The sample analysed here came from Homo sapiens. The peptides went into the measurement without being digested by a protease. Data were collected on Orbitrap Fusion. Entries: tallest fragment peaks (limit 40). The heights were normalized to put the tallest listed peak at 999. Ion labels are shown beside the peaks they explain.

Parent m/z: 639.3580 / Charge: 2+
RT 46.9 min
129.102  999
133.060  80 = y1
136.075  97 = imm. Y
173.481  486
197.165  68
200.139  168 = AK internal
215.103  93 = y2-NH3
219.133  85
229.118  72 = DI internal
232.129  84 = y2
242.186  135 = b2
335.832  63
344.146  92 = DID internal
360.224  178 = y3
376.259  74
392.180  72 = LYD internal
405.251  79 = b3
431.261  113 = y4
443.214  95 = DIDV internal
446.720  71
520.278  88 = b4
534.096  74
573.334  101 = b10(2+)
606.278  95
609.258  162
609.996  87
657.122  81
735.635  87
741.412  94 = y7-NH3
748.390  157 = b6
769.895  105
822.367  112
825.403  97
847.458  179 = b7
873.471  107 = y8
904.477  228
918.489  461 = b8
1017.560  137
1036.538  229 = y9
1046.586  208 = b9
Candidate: KLYDIDVAKVN (very strong, 99%)
Mods: none; Theoretical neutral mass: 1276.7027 Da; Error: -1.0 ppm; Matched intensity: 49%; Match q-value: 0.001; Protein's organism: Homo sapiens; Measured neutral mass: 1276.701 Da